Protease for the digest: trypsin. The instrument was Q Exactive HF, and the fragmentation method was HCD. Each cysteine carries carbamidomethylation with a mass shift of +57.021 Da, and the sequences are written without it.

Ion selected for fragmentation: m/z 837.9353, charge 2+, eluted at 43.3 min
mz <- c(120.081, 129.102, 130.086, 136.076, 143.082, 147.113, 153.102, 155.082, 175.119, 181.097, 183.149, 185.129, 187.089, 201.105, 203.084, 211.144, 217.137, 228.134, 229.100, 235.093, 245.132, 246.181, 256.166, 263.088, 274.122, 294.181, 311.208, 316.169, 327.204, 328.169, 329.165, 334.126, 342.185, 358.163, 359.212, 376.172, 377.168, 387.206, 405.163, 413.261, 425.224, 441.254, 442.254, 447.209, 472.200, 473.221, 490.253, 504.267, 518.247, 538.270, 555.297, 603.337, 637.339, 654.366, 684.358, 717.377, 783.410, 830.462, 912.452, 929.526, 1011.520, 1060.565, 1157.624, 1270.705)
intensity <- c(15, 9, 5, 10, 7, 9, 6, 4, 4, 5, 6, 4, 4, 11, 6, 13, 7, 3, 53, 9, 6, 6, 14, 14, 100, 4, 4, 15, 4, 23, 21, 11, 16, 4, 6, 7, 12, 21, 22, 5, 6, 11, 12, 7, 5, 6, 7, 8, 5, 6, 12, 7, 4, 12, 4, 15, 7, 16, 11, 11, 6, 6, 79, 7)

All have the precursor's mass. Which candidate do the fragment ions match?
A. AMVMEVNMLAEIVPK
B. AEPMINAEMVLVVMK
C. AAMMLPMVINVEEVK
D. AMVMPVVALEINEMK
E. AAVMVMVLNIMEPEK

C
b and y ions matched to peaks: 2 for A, 1 for B, 14 for C, 2 for D and 3 for E.

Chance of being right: 99%
Peak identities: 147.113 y1, 246.181 y2, 504.267 y4, 603.337 y5, 717.377 y6, 830.462 y7, 929.526 y8, 1060.565 y9, 1157.624 y10, 1270.705 y11, 143.082 b2, 274.122 b3, 405.163 b4, 518.247 b5, 129.102 y1-18, 130.086 y1-17, 377.168 a4, 490.253 a5, 327.204 internal VIN, 328.169 internal PMV, 334.126 internal AMM, 342.185 internal MLP, 358.163 internal VEE, 376.172 internal MML, 441.254 internal LPMV, 447.209 internal AMML, 473.221 internal MMLP, 555.297 internal PMVIN, 654.366 internal PMVINV